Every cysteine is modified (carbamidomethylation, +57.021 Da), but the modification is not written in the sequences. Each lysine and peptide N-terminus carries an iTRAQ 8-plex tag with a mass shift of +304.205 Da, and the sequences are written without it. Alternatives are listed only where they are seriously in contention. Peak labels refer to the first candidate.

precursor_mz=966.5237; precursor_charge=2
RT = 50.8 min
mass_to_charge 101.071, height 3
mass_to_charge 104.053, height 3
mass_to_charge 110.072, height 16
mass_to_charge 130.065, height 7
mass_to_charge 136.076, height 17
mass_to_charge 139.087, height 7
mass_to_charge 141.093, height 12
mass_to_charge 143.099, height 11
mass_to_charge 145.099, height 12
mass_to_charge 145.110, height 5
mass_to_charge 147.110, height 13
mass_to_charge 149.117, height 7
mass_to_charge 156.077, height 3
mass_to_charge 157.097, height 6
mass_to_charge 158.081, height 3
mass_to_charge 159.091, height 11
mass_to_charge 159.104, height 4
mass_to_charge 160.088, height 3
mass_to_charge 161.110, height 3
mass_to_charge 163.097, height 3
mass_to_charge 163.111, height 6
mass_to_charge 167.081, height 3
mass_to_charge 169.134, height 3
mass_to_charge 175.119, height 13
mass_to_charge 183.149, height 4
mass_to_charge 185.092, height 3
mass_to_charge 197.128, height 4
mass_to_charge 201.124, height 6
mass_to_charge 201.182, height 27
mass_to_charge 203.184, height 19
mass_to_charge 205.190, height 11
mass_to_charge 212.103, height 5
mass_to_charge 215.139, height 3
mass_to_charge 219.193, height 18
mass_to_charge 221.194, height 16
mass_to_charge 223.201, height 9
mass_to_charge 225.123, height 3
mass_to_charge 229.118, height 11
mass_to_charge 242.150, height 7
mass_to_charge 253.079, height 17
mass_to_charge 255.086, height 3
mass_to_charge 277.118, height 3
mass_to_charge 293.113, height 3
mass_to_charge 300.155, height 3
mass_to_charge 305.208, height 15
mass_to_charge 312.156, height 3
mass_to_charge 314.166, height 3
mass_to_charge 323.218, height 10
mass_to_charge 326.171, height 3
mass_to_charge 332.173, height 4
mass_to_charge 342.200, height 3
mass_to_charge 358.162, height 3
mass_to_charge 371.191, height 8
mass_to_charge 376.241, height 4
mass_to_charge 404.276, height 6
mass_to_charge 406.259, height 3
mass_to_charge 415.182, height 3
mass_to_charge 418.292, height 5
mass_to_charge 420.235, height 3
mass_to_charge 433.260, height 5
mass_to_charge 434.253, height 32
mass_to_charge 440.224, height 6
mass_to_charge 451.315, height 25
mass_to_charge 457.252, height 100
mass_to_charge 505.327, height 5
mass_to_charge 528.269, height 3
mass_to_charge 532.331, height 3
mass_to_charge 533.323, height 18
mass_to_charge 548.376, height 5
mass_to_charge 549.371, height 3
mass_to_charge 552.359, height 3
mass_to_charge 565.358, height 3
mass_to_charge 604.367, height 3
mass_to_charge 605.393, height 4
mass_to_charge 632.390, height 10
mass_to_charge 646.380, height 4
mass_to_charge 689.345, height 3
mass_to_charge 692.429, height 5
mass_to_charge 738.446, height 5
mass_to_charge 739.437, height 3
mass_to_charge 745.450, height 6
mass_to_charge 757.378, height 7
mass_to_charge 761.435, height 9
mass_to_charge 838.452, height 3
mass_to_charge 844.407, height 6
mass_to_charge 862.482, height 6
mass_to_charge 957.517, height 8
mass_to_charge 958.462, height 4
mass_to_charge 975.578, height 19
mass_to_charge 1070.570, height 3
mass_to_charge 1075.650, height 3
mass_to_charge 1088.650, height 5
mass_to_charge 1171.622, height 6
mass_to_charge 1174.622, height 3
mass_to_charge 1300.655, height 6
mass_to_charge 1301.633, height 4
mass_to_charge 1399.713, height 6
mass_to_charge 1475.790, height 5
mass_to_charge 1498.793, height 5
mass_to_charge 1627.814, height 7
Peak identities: [(175.119, "y1"), (406.259, "a1"), (434.253, "b1"), (440.224, "y4-NH3"), (457.252, "y4"), (505.327, "a2"), (533.323, "b2"), (632.390, "b3"), (761.435, "b4"), (844.407, "y9"), (862.482, "b5"), (957.517, "parent-H2O(2+)"), (975.578, "b6"), (1070.570, "y11"), (1088.650, "b7"), (1171.622, "y12"), (1300.655, "y13"), (1399.713, "y14"), (1475.790, "b12"), (1498.793, "y15")]
Putative IDs:
* EVVETLLSGGADPNAR (confidence 99%)
Modified residues: only the fixed ones
From protein: Uncharacterized protein (C7M84_022190, A0A3R7PW93)
Protein positions: 36-51
Organism: Penaeus vannamei
Observed mass: 1931.033 Da

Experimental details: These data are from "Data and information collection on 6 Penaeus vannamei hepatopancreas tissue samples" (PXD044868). Species of origin: Penaeus vannamei. Peptides were generated by digestion with trypsin. The instrument was Q Exactive HF.